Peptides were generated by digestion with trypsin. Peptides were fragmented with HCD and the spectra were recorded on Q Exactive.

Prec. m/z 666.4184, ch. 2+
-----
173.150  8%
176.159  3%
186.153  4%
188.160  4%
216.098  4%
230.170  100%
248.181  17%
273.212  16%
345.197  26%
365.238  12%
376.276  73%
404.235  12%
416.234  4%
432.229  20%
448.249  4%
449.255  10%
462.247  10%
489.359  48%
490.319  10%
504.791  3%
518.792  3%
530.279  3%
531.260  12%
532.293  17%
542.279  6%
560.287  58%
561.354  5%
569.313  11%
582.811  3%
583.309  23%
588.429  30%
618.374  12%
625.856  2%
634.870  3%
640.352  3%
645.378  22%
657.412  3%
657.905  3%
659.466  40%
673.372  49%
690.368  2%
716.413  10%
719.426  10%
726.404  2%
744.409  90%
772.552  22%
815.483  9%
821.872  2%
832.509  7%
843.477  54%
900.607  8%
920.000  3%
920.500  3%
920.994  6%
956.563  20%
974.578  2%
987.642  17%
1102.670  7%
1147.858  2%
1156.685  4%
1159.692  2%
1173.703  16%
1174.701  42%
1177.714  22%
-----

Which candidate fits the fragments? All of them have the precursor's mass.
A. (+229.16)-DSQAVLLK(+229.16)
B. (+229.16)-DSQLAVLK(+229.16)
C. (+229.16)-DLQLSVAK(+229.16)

Answer: B
In terms of matched b and y ions, the counts are 10 for A, 14 for B and 4 for C.

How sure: 0.99
Peaks accounted for:
216.098	int SQ
230.170	whole tag
345.197	b1
376.276	y1
404.235	a2
432.229	b2
489.359	y2
532.293	a3
542.279	b3-H2O
560.287	b3
588.429	y3
645.378	a4
657.412	precursor-H2O++
657.905	precursor-NH3++
659.466	y4
673.372	b4
716.413	a5
726.404	b5-H2O
744.409	b5
772.552	y5
815.483	a6
843.477	b6
900.607	y6
956.563	b7
987.642	y7